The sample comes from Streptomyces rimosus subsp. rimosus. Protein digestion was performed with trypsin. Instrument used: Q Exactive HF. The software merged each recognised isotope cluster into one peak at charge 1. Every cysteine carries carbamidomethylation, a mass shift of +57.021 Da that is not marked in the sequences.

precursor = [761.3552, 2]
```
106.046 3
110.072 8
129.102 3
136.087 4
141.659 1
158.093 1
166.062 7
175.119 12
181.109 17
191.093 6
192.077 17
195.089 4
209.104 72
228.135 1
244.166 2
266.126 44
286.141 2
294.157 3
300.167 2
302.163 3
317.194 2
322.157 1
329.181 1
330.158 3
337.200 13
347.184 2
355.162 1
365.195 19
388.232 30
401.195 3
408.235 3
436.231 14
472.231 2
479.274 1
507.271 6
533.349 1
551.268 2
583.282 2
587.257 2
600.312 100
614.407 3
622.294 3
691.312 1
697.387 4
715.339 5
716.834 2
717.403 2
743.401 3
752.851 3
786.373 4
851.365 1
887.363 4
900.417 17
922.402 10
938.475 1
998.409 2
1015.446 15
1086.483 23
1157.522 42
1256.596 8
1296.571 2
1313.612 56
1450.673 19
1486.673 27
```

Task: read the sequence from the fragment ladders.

Precursor (2+) at m/z 761.3552: neutral mass 1520.696 Da.

Starting from water plus a proton (19.018), the y series reads from the C-terminus:
y1 175.119: +156.101 = R
y3 317.194: +142.075 = a gap consistent with A + A
y4 388.232: +71.038 = A
y6 600.312: +212.080 = perhaps D + P (order unknown)
y7 715.339: +115.027 = D
y8 786.373: +71.034 = A
y9 900.417: +114.044 = N
y10 1015.446: +115.029 = D
y11 1086.483: +71.037 = A
y12 1157.522: +71.039 = A
y13 1256.596: +99.074 = V
y14 1313.612: +57.016 = G
y15 1450.673: +137.061 = H
The last y ion falls 71.03 short of MH+, which corresponds to A

From a start of one proton (1.007), the b ions read from the N-terminal end:
b2 209.104: +208.097 = perhaps A + H (order unknown)
b3 266.126: +57.022 = G
b4 365.195: +99.069 = V
b5 436.231: +71.036 = A
b6 507.271: +71.040 = A
b7 622.294: +115.023 = D
b ion 922.402: +300.108 = perhaps H + Y, or N + W (order unknown)

Putting the steps together: AHGVAADNAD[212.080]A[142.075]R. This is not a full sequence.

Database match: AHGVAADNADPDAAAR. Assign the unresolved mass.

The gap of 212.080 is PD, calculated 212.080.
The gap of 142.075 is AA, calculated 142.074.
Peptide mass: 1520.697 Da (calculated).

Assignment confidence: firm
Fragment assignments: 600.312 [y6] | 209.104 [b2] | 1313.612 [y14] | 266.126 [b3] | 1157.522 [y12] | 388.232 [y4] | 1086.483 [y11] | 1450.673 [y15] | 365.195 [b4] | 181.109 [a2] | 900.417 [y9] | 1015.446 [y10] | 436.231 [b5] | 337.200 [a4] | 175.119 [y1] | 922.402 [b10] | 110.072 [imm(H)] | 1256.596 [y13] | 191.093 [b2-H2O] | 507.271 [b6] | 715.339 [y7] | 786.373 [y8] | 195.089 [HG internal] | 408.235 [a5] | 294.157 [HGV internal] | 752.851 [parent-NH3^2] | 622.294 [b7] | 716.834 [y15-H2O^2] | 317.194 [y3] | 583.282 [y6-NH3] | 300.167 [y3-NH3] | 347.184 [b4-H2O] | 355.162 [PDAA internal] | 479.274 [a6] | 158.093 [y1-NH3] | 228.135 [GVA internal]